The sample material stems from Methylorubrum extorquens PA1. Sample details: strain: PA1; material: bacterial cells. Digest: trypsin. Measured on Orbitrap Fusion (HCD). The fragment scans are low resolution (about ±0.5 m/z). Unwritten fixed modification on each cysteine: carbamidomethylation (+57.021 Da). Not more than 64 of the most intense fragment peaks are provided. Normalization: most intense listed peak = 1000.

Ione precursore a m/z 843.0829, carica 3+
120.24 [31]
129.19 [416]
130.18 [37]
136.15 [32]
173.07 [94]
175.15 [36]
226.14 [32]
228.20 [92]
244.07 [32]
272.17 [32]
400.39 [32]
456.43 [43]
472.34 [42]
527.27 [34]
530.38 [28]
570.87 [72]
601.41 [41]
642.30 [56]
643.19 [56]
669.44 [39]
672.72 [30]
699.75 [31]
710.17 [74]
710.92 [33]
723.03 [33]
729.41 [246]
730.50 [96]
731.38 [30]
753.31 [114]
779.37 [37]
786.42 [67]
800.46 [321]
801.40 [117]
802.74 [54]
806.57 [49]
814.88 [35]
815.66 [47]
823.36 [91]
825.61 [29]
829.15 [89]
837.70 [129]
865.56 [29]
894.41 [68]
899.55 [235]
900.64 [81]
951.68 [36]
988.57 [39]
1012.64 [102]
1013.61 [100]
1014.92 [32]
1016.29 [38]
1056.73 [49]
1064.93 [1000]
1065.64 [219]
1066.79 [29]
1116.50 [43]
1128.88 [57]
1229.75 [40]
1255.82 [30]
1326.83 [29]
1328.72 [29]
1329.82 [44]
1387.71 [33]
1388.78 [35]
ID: [Carbamyl]-EVKPEDNGFAAADKLVAPCPAER, probability 85% or something unlisted, probability 15%
Mods: carbamylation on the N-terminus | Molecular formula: C108H171N31O37S | Precursor mass error: +3.8 ppm | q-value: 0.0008 | Species: Methylorubrum extorquens | Measured neutral mass: 2526.227 Da | Order taken from the database: D6-F9, P18-C19, P20-E22
Assigned peaks: immonium F = 120.24 | b1 = 173.07 | y1 = 175.15 | b2 = 272.17 | b3 = 400.39 | y4 = 472.34 | b9++ = 530.38 | b11++ = 601.41 | y6 = 729.41 | y6 13C = 730.50 | y7 = 800.46 | y7 13C = 801.40 | b15++ = 814.88 | y8 = 899.55 | y8 13C = 900.64 | y18++ = 951.68 | y9 = 1012.64 | y19++ = 1016.29 | y20++ = 1064.93 | y11 = 1255.82 | y12 = 1326.83 | b13 = 1387.71 | b13 13C = 1388.78